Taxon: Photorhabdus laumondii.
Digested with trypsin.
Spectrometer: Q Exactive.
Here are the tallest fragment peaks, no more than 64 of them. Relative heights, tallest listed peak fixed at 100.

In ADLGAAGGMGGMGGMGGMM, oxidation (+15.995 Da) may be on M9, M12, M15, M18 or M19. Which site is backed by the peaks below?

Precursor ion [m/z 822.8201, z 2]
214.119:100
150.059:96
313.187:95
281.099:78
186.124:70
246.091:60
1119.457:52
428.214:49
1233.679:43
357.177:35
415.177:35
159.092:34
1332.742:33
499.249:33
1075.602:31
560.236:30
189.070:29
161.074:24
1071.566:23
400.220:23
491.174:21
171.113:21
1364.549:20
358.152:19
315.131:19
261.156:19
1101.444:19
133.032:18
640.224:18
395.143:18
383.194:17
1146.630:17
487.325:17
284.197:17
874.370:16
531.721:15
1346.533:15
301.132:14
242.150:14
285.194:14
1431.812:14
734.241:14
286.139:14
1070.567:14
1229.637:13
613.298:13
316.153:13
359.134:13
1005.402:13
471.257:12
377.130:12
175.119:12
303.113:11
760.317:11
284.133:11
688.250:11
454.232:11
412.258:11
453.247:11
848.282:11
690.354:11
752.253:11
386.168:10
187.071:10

The modification is placed on M9, which gives ADLGAAGGM(+15.99)GGMGGMGGMM. M9 fits b9 at 760.317 and b11 at 874.370; the alternative, M12, fails to. Placement on M9 fits y7 at 640.224, b11 at 874.370 and b14 at 1119.457; placement on M15 does not. Localization to M9 is in line with y2 at 281.099, b14 at 1119.457 and b17 at 1364.549; localization to M18 is not.

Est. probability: 95%
Ions assigned:
150.059	y1
281.099	y2
395.143	y4
640.224	y7
187.071	b2
357.177	b4
428.214	b5
499.249	b6
613.298	b8
760.317	b9
874.370	b11
1005.402	b12
1119.457	b14
1364.549	b17
377.130	y4-H2O
1101.444	b14-H2O
1346.533	b17-H2O
400.220	a5
471.257	a6
242.150	LGA internal
246.091	GGM internal
286.139	DLG internal
303.113	GGMG internal
313.187	LGAA internal